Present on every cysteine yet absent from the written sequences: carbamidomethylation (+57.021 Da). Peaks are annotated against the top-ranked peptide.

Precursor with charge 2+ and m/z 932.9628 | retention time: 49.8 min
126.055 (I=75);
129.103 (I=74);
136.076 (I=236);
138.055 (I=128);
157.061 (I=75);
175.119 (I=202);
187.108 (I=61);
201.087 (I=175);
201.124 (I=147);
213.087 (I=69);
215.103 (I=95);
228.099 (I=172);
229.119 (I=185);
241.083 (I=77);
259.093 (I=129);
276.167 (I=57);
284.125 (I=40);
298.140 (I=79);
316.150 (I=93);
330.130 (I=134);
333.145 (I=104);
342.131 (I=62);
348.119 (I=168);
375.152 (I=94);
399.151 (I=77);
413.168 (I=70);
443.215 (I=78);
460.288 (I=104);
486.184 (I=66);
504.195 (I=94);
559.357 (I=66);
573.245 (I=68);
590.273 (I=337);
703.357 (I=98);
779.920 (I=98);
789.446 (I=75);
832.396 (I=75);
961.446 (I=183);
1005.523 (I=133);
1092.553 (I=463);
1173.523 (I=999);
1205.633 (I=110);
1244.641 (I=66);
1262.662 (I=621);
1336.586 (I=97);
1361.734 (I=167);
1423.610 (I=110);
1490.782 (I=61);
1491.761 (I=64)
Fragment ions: y_1 +R at 175.119, y_2 +T at 276.167, y_4 +AL at 460.288, y_5 +V at 559.357, y_7 +TE at 789.446, y_9 +SE at 1005.523, y_10 +S at 1092.553, y_11 +L at 1205.633, y_12 +G at 1262.662, y_13 +V at 1361.734, y_14 +E at 1490.782, b_4 at 375.152, b_5 +E at 504.195, y_12-H2O at 1244.641, b_2-H2O at 157.061, b_3-H2O at 228.099, b_5-H2O at 486.184, int. AEE at 330.130
Candidate: SSAEEVGLSSETEVALTR (confident, 99%)
Modified residues: none
Formula: C76H129N21O33
Calculated monoisotopic mass: 1863.9062 Da
Precursor mass error: +2.6 ppm
Matched intensity: 39%
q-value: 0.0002
From protein: Microtubule-associated protein (MAP4, A0A3Q2LJQ0)
Species: Equus caballus
Observed mass: 1863.911 Da

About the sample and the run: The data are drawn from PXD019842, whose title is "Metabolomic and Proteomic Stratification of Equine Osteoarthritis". The specimen is from Equus caballus. Experimental condition: material: synovial fluid; extract: ProteoMiner depleted. Peptides were generated by digestion with trypsin. The measurements were made on Q Exactive.